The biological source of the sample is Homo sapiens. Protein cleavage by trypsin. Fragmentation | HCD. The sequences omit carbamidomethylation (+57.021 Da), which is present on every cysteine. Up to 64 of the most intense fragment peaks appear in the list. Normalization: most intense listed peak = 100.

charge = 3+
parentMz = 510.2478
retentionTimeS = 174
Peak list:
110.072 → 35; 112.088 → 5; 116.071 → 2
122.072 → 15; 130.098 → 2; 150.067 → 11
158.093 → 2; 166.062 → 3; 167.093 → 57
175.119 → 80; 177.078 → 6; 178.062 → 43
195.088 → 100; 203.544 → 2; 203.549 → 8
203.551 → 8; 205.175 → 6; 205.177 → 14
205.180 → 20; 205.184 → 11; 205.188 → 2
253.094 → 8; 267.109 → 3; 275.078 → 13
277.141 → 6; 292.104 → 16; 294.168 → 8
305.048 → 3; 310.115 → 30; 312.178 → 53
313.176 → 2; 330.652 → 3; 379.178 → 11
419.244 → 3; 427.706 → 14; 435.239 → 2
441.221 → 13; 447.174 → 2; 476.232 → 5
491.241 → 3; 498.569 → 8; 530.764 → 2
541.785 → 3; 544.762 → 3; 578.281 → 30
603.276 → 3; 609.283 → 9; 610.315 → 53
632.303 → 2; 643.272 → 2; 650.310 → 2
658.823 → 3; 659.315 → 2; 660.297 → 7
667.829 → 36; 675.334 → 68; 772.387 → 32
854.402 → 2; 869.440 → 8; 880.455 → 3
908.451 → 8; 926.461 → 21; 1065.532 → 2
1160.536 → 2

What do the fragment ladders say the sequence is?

In neutral form, the 3+ precursor at m/z 510.2478 has a mass of 1527.722 Da.

y-ion series, C-terminus onward, starting at 19.018 (water plus a proton):
y1 175.119: +156.101 = R
y2 312.178: +137.059 = H
y3 441.221: +129.043 = E
y4 578.281: +137.060 = H
y5 675.334: +97.053 = P
y6 772.387: +97.053 = P
y7 869.440: +97.053 = P
y8 926.461: +57.021 = G
Delta (MH+ - last y): 602.27 = a gap that this step does not resolve

Here is the b series, read from the N-terminus and starting from a proton (1.007):
b2 195.088: +194.081 = a gap that fits G + H (order open)
b3 310.115: +115.027 = D
b4 447.174: +137.059 = H
b5 603.276: +156.102 = R
b6 660.297: +57.021 = G
b8 854.402: +194.105 = tentatively P + P

Combined: (194.081 Da)DHRGPPPHEHR. These steps give only the mass of each gap.

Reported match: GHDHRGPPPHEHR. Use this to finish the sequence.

194.081 Da is GH, whose residues add up to 194.080.
Calculated mass 1527.719 Da; observed 1527.722 Da.

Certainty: confident, 99%
Identified fragments: 110.072 (immonium H); 112.088 (immonium R-NH3); 158.093 (y1-NH3); 167.093 (a2); 175.119 (y1); 177.078 (b2-H2O); 195.088 (b2); 253.094 (int(HD)); 267.109 (int(HE)); 292.104 (b3-H2O); 294.168 (y2-H2O); 310.115 (b3); 312.178 (y2); 330.652 (b6^2); 379.178 (b7^2); 427.706 (b8^2); 441.221 (y3); 447.174 (b4); 476.232 (b9^2); 491.241 (y12^3); 541.785 (y9^2); 544.762 (b10^2); 578.281 (y4); 603.276 (b5); 609.283 (b11^2); 610.315 (y10^2); 632.303 (a6); 643.272 (b6-NH3); 658.823 (y11-H2O^2); 659.315 (y11-NH3^2); 660.297 (b6); 667.829 (y11^2); 675.334 (y5); 772.387 (y6); 854.402 (b8); 869.440 (y7); 908.451 (y8-H2O); 926.461 (y8); 1065.532 (y9-NH3)